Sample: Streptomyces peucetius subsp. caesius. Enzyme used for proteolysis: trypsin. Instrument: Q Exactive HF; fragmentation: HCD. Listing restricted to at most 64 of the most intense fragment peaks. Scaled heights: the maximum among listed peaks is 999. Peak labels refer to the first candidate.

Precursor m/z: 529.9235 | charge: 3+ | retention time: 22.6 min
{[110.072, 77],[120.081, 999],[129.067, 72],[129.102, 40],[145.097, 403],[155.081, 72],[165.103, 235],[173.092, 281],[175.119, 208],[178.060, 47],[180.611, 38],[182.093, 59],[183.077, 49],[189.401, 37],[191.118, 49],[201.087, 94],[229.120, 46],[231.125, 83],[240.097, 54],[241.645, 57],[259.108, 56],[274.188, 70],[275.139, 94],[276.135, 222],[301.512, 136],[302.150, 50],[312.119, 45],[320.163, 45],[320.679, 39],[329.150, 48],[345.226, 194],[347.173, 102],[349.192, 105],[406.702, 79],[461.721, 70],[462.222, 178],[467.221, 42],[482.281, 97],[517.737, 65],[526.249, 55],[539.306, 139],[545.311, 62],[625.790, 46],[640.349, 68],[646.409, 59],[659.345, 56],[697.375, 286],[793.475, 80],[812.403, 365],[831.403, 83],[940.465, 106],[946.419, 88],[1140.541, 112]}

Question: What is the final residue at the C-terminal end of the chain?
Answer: Arginine, symbol R.

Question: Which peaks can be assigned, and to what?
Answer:
120.081 immonium F
145.097 a2
812.403 y8
697.375 y7
173.092 b2
276.135 int(FQ)
175.119 y1
345.226 y3
462.222 y9-NH3^2+
539.306 y5
1140.541 y11
940.465 y9
349.192 y7^2+
347.173 int(AFQ)
482.281 y4
201.087 int(AE)
406.702 y8^2+
110.072 immonium H
155.081 b2-H2O
274.188 y2
461.721 y9-H2O^2+
640.349 y6
241.645 y4^2+
526.249 y10-H2O^2+
302.150 b3-H2O
183.077 int(AE-H2O)
625.790 y12-H2O^2+
320.163 b3
320.679 y6^2+

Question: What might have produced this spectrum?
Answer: TAFQAEQN[Deamidated]GTGHAVR
Conf.: 99%

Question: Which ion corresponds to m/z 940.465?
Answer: m/z: 940.465 | Ion: y9 | Description: the last 9 residues (QNGTGHAVR), charge 1+

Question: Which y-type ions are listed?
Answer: y1, y2, y3, y4, y5, y6, y7, y8, y9 and y11.

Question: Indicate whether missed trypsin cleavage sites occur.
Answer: No missed sites.

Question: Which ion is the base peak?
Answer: m/z 120.081 is labelled immonium F, which refers to the immonium ion of phenylalanine.